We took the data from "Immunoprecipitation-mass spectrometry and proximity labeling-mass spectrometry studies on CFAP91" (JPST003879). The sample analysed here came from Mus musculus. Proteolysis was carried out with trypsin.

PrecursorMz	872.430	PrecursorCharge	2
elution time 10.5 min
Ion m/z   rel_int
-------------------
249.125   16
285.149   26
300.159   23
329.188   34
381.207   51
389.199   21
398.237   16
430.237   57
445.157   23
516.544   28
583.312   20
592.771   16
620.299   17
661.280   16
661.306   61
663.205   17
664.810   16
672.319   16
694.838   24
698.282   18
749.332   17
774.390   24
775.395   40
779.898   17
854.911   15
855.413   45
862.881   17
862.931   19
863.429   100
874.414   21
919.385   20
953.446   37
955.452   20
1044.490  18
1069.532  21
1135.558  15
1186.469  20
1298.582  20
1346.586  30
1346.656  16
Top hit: [Carbamidomethyl]-QIVQGC[Carbamidomethyl]NILC[Carbamidomethyl]ATPGR (high, 90%)
Formula: C71H122N24O23S2
Theoretical neutral mass: 1742.8556 Da
Intensity explained: 43%
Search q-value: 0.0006
Species: Mus musculus
Measured neutral mass: 1742.845 Da
Residues whose order the peaks leave open: I2-V3, Q4-G5, C6-I8, C10-A11, P13-R15
Interpreted peaks:
precursor-H2O^2+: 863.429
y6: 661.306
y4: 430.237
b3-NH3: 381.207
b8-NH3: 953.446
y3: 329.188
y7: 774.390
b5: 583.312
y14^2+: 779.898
y12: 1346.656
y12-H2O^2+: 664.810
b3: 398.237